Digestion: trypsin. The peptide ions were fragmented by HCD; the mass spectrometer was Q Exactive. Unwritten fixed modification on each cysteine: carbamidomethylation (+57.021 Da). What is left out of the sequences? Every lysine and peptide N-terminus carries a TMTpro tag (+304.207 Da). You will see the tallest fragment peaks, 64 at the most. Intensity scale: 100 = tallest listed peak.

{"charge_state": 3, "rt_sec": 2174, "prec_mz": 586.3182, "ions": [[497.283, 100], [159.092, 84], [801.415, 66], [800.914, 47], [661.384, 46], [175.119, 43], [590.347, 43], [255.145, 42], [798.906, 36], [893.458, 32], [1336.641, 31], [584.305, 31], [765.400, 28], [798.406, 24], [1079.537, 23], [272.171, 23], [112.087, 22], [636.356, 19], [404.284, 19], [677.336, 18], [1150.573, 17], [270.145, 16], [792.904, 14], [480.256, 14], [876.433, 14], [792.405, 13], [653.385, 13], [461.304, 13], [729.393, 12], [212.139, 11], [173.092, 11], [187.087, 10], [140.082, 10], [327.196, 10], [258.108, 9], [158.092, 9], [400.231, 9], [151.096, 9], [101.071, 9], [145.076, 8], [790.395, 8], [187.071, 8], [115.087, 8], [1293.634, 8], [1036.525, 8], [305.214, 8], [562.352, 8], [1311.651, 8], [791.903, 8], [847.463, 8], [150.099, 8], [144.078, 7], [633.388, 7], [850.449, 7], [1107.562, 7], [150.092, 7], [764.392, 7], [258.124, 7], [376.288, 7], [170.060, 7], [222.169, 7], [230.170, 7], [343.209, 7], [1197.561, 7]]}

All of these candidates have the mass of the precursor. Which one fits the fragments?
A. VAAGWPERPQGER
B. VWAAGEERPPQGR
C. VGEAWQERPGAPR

Result: C, VGEAWQERPGAPR.

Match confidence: 99%
Peak annotations: {"imm. Q": 101.071, "imm. R-NH3": 112.087, "y1-NH3": 158.092, "imm. W": 159.092, "y1": 175.119, "internal GE": 187.071, "y2-NH3": 255.145, "internal QE": 258.108, "internal AW": 258.124, "y2": 272.171, "tag ion": 305.214, "y6²⁺": 327.196, "y3": 343.209, "a1": 376.288, "y4": 400.231, "b1": 404.284, "b2": 461.304, "y5-NH3": 480.256, "y5": 497.283, "a3": 562.352, "y10²⁺": 584.305, "b3": 590.347, "a4": 633.388, "y6-NH3": 636.356, "y6": 653.385, "b4": 661.384, "y12²⁺": 677.336, "y7-NH3": 765.400, "b5": 847.463, "y8-NH3": 893.458, "y9-NH3": 1079.537, "y10-NH3": 1150.573, "y12-NH3": 1336.641}